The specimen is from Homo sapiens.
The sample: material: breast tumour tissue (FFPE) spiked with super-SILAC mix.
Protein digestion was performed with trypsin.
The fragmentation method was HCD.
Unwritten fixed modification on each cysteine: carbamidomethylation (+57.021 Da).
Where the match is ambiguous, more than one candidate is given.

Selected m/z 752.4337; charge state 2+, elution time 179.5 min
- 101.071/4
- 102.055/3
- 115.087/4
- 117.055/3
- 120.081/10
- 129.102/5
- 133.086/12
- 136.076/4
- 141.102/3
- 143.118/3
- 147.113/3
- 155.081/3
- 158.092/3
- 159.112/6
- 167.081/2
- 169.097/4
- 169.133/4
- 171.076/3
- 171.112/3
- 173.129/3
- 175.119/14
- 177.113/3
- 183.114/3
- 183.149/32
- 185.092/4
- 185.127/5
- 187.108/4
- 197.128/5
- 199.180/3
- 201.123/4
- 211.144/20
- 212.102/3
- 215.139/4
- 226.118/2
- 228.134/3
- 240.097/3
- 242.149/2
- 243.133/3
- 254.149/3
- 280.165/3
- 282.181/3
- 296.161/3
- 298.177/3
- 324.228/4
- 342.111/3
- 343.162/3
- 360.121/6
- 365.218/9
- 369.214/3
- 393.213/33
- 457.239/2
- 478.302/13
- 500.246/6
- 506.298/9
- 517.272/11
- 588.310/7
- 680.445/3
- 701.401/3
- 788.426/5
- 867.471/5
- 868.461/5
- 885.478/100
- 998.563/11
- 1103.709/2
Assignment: [Gln->pyro-Glu]-QLAPLLPSLAPSSAR [0.99]
Modified residues: cyclisation to pyroglutamate on the N-terminus; Calculated mass: 1502.8457 Da; Mass error: +4.8 ppm; Backbone bonds with an ion: 9 of 14; Source protein: Heterogeneous nuclear ribonucleoprotein D-like (HNRNPDL, O14979); Organism: Homo sapiens; Order not shown by the fragments: Q1-A3, P11-A14
Identified fragments:
mz,ion
101.07,immonium Q
141.10,int AP-28
158.09,y1-17
167.08,int PS-18
169.10,int AP
173.13,int SL-28
175.12,y1
183.11,int SL-18
183.15,int PL-28
185.09,int PS
185.13,int LA
197.13,a2
201.12,int SL
211.14,int PL
280.17,int LPS-18
282.18,int LAP
296.16,b3
298.18,int LPS
324.23,int PLL
343.16,int APSS
365.22,a4
369.21,int PSLA
393.21,b4
478.30,a5
500.25,y5-17
506.30,b5
517.27,y5
588.31,y6
701.40,y7
788.43,y8
867.47,y9-18
885.48,y9
998.56,y10